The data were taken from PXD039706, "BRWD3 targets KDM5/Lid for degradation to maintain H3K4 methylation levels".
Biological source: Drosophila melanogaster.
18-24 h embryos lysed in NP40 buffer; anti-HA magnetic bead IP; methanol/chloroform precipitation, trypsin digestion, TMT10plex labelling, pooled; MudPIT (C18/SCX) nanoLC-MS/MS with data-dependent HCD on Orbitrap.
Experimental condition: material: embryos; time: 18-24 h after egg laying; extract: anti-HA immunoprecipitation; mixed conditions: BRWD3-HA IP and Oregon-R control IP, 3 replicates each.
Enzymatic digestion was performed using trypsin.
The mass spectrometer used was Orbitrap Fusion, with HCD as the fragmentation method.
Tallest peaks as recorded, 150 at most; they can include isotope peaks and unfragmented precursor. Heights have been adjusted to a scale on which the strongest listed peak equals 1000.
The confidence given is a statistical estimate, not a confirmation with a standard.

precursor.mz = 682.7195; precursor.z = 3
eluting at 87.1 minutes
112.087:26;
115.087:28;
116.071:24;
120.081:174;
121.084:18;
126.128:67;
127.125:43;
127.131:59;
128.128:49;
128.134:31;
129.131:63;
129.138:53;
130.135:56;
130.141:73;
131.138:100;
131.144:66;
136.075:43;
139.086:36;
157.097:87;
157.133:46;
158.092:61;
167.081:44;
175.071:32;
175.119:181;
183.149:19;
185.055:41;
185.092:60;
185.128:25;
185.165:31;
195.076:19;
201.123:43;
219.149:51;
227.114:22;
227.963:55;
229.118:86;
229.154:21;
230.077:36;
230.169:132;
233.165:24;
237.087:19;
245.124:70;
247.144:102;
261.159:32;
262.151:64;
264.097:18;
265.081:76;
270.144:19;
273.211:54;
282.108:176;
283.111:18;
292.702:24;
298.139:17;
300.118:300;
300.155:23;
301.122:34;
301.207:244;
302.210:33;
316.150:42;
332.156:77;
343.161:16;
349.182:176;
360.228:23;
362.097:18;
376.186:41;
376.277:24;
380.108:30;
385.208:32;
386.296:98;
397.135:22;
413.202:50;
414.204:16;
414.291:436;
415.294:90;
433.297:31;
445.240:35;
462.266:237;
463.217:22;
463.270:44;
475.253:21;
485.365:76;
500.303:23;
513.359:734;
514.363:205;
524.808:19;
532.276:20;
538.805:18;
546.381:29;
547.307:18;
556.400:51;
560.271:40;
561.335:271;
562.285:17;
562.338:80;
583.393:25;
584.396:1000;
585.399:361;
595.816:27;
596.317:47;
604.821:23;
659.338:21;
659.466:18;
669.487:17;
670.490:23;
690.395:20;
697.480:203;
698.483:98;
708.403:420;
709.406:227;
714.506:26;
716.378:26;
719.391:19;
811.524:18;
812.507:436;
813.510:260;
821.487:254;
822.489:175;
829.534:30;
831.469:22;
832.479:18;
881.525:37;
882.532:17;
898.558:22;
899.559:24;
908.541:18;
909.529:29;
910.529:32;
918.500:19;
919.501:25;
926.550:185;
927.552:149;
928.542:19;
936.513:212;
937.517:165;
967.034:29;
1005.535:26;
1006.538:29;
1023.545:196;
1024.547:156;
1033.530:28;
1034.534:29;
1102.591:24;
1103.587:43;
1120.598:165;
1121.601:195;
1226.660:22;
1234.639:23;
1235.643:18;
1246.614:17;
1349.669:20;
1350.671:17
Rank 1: [TMT6plex]-AIVAIDNPSDIFVISSR (prob. 99%)
Molecular formula: C89[13C]4H153N22[15N]O28; Intensity explained: 89%; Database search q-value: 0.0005; Measured neutral mass: 2045.137 Da
Identified fragments: imm(R-NH3) (112.087), imm(F) (120.081), imm(F)+i (121.084), tag reporter (126.128), tag reporter (127.125), tag reporter (127.131), tag reporter (128.128), tag reporter (128.134), tag reporter (129.131), tag reporter (129.138), tag reporter (130.135), tag reporter (130.141), tag reporter (131.138), tag reporter (131.144), int(PS-CO) (157.097), int(AI-CO) (157.133), y1-NH3 (158.092), int(PS-H2O) (167.081), int(SS) (175.071), y1 (175.119), int(PS) (185.092), int(AI) (185.128), int(IS) (201.123), int(FV-CO) (219.149), int(ID) (229.118), int(DN) (230.077), whole tag (230.169), int(IF-CO) (233.165), y2-NH3 (245.124), int(FV) (247.144), int(IF) (261.159), y2 (262.151), a1 (273.211), int(PSD-H2O) (282.108), int(PSD-H2O)+i (283.111), int(SDI-H2O) (298.139), int(PSD) (300.118), int(AID) (300.155), int(PSD)+i (301.122), b1 (301.207), b1+i (302.210), int(SDI) (316.150), y3-NH3 (332.156), int(IDN) (343.161), y3 (349.182), int(IFV) (360.228), int(DIF) (376.186), a2 (386.296), int(PSDI) (413.202), int(PSDI)+i (414.204), b2 (414.291), b2+i (415.294), y4-NH3 (445.240), y4 (462.266), int(SDIF) (463.217), y4+i (463.270), int(DIFV) (475.253), a3 (485.365), b3 (513.359), b3+i (514.363), a4 (556.400), int(PSDIF) (560.271), y5 (561.335), y5+i (562.338), b4 (584.396), b4+i (585.399), int(PSDIFV) (659.338), a5 (669.487), y6-H2O (690.395), b5 (697.480), b5+i (698.483), y6 (708.403), y6+i (709.406), b6 (812.507), b6+i (813.510), y7 (821.487), y7+i (822.489), a7 (898.558), a7+i (899.559), b7-H2O (908.541), b7-NH3 (909.529), b7-NH3+i (910.529), y8-H2O (918.500), b7 (926.550), b7+i (927.552), y8 (936.513), y8+i (937.517), y9-H2O (1005.535), y9-H2O+i (1006.538), y9 (1023.545), y9+i (1024.547), y10-H2O (1102.591), y10 (1120.598), y10+i (1121.601), y11 (1234.639), y11+i (1235.643), y12 (1349.669), y12+i (1350.671)